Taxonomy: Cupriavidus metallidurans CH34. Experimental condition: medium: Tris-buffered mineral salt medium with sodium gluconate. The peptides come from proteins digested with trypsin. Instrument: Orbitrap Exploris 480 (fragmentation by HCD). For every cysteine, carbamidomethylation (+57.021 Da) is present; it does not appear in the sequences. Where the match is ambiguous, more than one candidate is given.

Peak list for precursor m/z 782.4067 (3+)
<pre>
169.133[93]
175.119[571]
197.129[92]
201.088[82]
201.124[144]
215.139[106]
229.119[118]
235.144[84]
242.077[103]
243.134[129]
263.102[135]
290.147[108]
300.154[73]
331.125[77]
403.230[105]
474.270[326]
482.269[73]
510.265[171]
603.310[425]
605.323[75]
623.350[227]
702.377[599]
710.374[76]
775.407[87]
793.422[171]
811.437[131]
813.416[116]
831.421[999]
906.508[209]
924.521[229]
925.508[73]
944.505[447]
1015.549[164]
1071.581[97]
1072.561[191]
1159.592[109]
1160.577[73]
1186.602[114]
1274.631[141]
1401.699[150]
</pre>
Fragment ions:
* 175.119 = y1 +R
* 290.147 = y2 +D
* 403.230 = y3 +L
* 474.270 = y4 +A
* 603.310 = y5 +E
* 702.377 = y6 +V
* 831.421 = y7 +E
* 944.505 = y8 +I
* 1015.549 = y9 +A
* 1072.561 = y10 +G
* 1159.592 = y11 +S
* 1274.631 = y12 +D
* 510.265 = b5
* 623.350 = b6 +I
* 710.374 = b7 +S
* 811.437 = b8 +T
* 924.521 = b9 +L
* 1071.581 = b10 +F
* 1186.602 = b11 +D
* 1401.699 = b14 +SGA
* 813.416 = y7-H2O
* 793.422 = b8-H2O
* 906.508 = b9-H2O
* 482.269 = a5
* 197.129 = TL-H2O internal
* 201.088 = EA internal
* 201.124 = IS internal
* 215.139 = TL internal
* 229.119 = EV internal
* 243.134 = IE internal
* 263.102 = FD internal
* 300.154 = VEA internal
* 331.125 = DSGA internal
Proposed sequence: TSALHISTLFDSGAIEVEALDR [99%]
Modified residues: none
Precursor error: +3.1 ppm
Bond coverage: 17 of 21
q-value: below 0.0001
Organism: Cupriavidus metallidurans
Observed mass: 2344.198 Da
Order not fixed by the main ion series: T1-H5